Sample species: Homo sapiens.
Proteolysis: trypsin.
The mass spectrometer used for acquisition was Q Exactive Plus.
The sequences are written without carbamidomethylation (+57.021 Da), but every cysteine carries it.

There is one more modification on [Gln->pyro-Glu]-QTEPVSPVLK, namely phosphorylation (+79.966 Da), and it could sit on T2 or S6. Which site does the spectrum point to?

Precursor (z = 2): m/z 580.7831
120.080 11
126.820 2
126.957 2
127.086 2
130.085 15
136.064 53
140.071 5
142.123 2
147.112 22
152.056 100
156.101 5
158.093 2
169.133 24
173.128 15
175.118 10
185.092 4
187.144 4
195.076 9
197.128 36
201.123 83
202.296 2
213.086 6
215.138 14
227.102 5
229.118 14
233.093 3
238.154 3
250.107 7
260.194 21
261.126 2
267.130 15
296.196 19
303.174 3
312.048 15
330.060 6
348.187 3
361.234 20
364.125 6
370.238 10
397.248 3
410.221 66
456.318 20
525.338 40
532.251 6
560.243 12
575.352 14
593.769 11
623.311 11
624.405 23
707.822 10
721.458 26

[Gln->pyro-Glu]-QTEPVS[Phospho]PVLK, with S6 as the site. Fits S6, not T2: b2 at 213.086, y7++ at 410.221 and y5 at 623.311.

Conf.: 99%
Fragment ions: 130.085 y1-NH3, 147.112 y1, 185.092 a2, 195.076 b2-H2O, 213.086 b2, 260.194 y2, 361.234 y7-H3PO4++, 364.125 PVS[Phospho] internal, 410.221 y7++, 456.318 y4, 525.338 y5-H3PO4, 560.243 PVS[Phospho]PV internal, 623.311 y5, 624.405 y6-H3PO4, 721.458 y7-H3PO4